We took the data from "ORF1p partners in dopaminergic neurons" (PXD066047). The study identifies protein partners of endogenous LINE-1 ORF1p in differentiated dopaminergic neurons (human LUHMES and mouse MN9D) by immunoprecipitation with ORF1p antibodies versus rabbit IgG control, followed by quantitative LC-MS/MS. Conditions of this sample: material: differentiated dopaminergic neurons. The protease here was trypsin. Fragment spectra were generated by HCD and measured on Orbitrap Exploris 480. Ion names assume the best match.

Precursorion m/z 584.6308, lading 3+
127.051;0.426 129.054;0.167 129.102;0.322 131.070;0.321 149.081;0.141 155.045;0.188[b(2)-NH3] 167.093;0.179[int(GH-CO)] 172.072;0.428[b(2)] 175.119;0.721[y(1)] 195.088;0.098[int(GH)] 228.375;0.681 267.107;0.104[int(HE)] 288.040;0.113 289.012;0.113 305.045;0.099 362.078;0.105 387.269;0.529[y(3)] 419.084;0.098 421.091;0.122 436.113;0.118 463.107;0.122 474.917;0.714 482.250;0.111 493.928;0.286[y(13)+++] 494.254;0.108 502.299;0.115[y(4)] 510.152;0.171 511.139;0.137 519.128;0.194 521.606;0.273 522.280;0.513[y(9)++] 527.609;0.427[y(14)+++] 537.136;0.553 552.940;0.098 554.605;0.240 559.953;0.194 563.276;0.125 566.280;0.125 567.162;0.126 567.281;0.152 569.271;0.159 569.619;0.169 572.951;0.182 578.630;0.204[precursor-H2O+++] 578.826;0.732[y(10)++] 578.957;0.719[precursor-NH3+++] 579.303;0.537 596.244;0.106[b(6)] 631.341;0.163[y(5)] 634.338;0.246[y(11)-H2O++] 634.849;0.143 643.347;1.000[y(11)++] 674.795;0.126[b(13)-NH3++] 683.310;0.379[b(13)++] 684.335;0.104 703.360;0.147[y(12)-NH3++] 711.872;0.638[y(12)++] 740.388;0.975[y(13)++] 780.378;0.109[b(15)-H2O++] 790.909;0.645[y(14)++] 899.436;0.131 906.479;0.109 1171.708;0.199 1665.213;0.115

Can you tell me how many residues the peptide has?
It contains 16 residues.

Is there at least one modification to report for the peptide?
No reportable modification.

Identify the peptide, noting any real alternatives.
1. GNTGHEIGRQAEDVIR (99%)